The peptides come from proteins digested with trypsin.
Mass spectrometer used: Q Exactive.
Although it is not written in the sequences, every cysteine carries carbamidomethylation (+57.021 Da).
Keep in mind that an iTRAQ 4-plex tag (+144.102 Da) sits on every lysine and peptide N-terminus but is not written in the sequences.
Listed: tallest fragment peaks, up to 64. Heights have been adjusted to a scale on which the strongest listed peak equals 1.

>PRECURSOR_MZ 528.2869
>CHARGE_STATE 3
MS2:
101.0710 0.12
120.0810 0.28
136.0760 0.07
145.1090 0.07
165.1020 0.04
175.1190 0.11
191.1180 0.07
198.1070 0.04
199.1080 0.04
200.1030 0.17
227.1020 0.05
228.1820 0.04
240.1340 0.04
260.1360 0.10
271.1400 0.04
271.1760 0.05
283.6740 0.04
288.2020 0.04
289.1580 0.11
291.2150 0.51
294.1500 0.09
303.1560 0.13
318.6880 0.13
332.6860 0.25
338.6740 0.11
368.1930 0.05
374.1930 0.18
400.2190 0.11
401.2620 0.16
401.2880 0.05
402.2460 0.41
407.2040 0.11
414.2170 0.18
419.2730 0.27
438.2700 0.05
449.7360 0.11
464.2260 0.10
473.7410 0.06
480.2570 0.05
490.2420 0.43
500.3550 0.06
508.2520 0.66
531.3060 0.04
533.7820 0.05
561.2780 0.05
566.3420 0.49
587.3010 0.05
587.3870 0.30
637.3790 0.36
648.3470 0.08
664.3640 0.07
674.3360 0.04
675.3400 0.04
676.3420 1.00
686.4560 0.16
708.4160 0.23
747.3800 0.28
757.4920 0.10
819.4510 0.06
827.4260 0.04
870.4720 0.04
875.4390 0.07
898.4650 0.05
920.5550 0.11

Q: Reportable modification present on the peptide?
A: The answer is no.

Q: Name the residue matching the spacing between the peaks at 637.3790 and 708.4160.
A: Subtraction gives 71.0370, which matches the residue mass of alanine (A) (71.0371).

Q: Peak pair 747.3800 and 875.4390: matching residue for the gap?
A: That is a gap of 128.0590, so it matches glutamine (Q) (residue mass 128.0586).

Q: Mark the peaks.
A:
676.3420: b5
508.2520: b3
291.2150: y1
566.3420: y3
490.2420: b3-H2O
402.2460: y2-NH3
637.3790: y4
120.0810: imm F
747.3800: b6
419.2730: y2
708.4160: y5
200.1030: internal-AQ
401.2620: y2-H2O
101.0710: imm Q
407.2040: b2
260.1360: b1
648.3470: a5
145.1090: intact tag
875.4390: b7
819.4510: y6-NH3
480.2570: a3
368.1930: internal-PAAQ
283.6740: y3++
271.1400: internal-AAQ
199.1080: internal-TP
240.1340: internal-PAA

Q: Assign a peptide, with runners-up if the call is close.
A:
1. DFTPAAQAAFQK, secure, 99%

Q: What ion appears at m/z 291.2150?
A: m/z 291.2150 is due to y1, that is, the last residue (K), charge 1+.